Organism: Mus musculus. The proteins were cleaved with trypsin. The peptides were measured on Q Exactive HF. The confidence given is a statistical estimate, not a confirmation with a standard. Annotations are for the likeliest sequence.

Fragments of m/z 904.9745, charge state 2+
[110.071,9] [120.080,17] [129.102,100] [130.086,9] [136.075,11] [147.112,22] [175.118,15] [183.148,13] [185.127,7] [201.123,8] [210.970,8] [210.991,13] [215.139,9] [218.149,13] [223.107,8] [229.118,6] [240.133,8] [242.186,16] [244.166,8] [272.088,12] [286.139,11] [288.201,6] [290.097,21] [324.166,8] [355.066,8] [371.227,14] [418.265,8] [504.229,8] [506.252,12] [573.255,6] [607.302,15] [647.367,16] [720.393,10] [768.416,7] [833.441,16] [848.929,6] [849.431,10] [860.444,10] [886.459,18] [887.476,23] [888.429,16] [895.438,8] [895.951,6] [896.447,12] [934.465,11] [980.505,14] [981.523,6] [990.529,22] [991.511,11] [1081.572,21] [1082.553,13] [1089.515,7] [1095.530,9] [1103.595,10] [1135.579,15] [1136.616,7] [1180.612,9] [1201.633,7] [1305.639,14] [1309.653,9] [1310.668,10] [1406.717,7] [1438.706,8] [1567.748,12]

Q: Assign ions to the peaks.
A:
y1+	147.112
y2+	218.149
y4+	418.265
y6+	647.367
y7+	833.441
y8+	980.505
y9+	1081.572
y10+	1180.612
y11+	1309.653
y12+	1438.706
y13+	1567.748
b2+	242.186
b3+	371.227
y1-H2O+	129.102
y1-NH3+	130.086
y2-NH3+	201.123
precursor-H2O++	895.951
precursor-NH3++	896.447
immonium F	120.080

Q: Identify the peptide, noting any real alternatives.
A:
  LKEEEVTFWTQSLAK 99%

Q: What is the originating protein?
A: Carboxylesterase 1F (Ces1f, Q91WU0), residues 537 to 551.

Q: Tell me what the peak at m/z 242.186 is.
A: The ion b2+ gives the peak at m/z 242.186; it corresponds to the first 2 residues (LK), charge 1+.